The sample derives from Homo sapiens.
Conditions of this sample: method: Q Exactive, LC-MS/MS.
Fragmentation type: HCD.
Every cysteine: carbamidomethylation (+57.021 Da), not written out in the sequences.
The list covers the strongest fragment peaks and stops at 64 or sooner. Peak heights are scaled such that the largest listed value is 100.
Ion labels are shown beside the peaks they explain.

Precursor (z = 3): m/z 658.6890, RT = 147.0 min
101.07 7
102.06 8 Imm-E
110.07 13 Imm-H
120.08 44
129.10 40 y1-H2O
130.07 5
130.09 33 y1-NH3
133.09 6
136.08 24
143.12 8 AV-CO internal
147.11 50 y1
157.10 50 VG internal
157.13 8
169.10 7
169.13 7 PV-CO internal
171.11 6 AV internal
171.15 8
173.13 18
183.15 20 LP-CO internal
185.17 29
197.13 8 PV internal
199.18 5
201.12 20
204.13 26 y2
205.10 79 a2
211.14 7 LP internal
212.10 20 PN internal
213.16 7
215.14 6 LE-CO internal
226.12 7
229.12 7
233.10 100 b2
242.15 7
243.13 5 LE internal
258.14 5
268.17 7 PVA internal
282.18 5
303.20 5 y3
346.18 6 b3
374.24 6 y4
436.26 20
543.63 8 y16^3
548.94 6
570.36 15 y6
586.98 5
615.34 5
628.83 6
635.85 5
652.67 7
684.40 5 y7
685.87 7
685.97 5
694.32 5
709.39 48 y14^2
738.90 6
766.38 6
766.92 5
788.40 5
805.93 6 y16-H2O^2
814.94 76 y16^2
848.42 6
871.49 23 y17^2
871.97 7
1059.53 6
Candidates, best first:
  TMLPNPSHLEAVNPVAVGK, probability 0.99
Formula: C87H144N24O26S
Precursor mass error: +2.4 ppm
Neutral mass: 1973.045 Da